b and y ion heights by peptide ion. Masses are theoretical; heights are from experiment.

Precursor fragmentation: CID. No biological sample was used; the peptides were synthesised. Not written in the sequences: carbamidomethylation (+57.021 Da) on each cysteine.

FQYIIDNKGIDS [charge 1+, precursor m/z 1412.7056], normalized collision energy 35
439.198 : 3.00 (b3)
519.277 : 4.00 (y5)
552.282 : 6.00 (b4)
633.320 : 21.00 (y6)
665.366 : 6.00 (b5)
748.347 : 13.00 (y7)
780.393 : 7.00 (b6)
861.431 : 9.00 (y8)
894.436 : 4.00 (b7)
974.515 : 6.00 (y9)
1022.531 : 9.00 (b8)
1079.552 : 22.00 (b9)
1137.579 : 11.00 (y10)
1192.636 : 50.00 (b10)
1307.663 : 100.00 (b11)

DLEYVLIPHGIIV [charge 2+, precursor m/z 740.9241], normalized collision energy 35
229.118 : 2.00 (b2)
231.170 : 5.00 (y2)
358.161 : 6.00 (b3)
521.224 : 14.00 (b4)
538.335 : 15.00 (y5)
569.301 : 1.00 (b10²⁺)
620.293 : 40.99 (b5)
625.843 : 14.00 (b11²⁺)
626.869 : 3.00 (y11²⁺)
635.388 : 100.00 (y6)
682.385 : 39.99 (b12²⁺)
733.377 : 29.00 (b6)
748.472 : 45.00 (y7)
846.461 : 79.00 (b7)
861.556 : 45.00 (y8)
960.624 : 16.00 (y9)
1123.687 : 8.00 (y10)
1250.678 : 29.00 (b11)
1252.730 : 2.00 (y11)
1363.762 : 1.00 (b12)

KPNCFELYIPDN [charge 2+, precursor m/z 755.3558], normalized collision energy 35
248.088 : 1.00 (y2)
345.140 : 50.00 (y3)
458.225 : 8.00 (y4)
583.289 : 3.00 (b9²⁺)
621.288 : 2.00 (y5)
631.816 : 3.00 (b10²⁺)
647.297 : 1.00 (b5)
689.329 : 6.00 (b11²⁺)
734.372 : 2.00 (y6)
776.340 : 2.00 (b6)
889.424 : 4.00 (b7)
1052.487 : 11.00 (b8)
1165.571 : 100.00 (b9)